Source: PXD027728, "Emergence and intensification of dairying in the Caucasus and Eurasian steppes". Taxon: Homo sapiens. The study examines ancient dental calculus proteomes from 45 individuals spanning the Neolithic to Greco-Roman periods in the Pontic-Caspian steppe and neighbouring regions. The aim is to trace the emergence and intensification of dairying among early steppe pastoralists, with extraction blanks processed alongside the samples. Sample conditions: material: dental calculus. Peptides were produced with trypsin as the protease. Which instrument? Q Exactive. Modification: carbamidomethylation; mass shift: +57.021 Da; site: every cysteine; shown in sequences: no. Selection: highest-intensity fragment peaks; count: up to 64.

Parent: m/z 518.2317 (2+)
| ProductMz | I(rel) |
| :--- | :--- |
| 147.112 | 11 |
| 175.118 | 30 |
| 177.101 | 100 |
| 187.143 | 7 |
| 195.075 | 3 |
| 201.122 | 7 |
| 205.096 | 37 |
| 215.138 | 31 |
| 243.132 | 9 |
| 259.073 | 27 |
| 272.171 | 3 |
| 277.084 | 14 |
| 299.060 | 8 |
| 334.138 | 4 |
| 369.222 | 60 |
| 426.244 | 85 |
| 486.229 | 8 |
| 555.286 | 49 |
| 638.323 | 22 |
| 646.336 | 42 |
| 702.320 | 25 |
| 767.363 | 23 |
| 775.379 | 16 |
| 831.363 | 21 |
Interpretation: GFQ(+0.98)M(+15.99)Q(+0.98)GPPR
Certainty: 99%
Modified residues: deamidation on Q3, oxidation on M4 and deamidation on Q5 | Molecular formula: C44H66N12O15S | Matched intensity: 75% | Bond coverage: 7 of 8 | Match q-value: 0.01 | Species: Homo sapiens | Neutral mass: 1034.449 Da
Ions assigned:
ion	m/z
y(1)	175.118
a(2)	177.101
b(2)	205.096
y(2)	272.171
int(Q(+0.98)M(+15.99))	277.084
b(3)	334.138
y(3)	369.222
y(4)	426.244
p-64^2	486.229
y(5)	555.286
y(6)-64	638.323
y(6)	702.320
y(7)-64	767.363
y(7)	831.363